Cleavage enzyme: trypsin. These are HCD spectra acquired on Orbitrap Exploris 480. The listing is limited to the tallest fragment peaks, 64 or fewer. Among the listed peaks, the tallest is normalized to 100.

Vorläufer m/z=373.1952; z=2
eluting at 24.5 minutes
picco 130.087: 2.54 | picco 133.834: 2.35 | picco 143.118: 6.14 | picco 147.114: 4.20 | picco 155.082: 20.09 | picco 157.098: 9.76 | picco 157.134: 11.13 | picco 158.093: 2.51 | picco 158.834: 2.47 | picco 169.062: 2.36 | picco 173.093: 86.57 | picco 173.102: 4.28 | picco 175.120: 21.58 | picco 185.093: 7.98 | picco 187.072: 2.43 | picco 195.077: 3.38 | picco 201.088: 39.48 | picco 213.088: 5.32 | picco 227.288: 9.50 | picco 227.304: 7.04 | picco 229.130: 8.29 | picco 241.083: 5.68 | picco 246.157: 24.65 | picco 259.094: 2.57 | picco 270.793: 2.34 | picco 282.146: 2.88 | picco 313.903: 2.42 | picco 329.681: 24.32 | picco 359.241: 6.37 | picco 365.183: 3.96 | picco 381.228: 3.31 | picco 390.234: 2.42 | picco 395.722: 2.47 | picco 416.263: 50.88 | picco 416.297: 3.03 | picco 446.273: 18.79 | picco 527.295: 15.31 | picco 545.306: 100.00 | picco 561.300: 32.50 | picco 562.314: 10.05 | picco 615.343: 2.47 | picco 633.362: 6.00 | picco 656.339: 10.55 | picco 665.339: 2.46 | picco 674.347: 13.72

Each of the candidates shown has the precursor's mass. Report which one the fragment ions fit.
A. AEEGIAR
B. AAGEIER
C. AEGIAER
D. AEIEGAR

Answer: A
Match counts for b and y ions: 7 for A, 2 for B, 4 for C and 5 for D.

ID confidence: 99%
Annotated peaks: 158.093 y1-17, 169.062 internal EG-18, 173.093 a2, 175.120 y1, 187.072 internal EG, 201.088 b2, 229.130 y2-17, 241.083 internal EE-18, 246.157 y2, 259.094 internal EE, 359.241 y3, 416.263 y4, 527.295 y5-18, 545.306 y5, 656.339 y6-18, 674.347 y6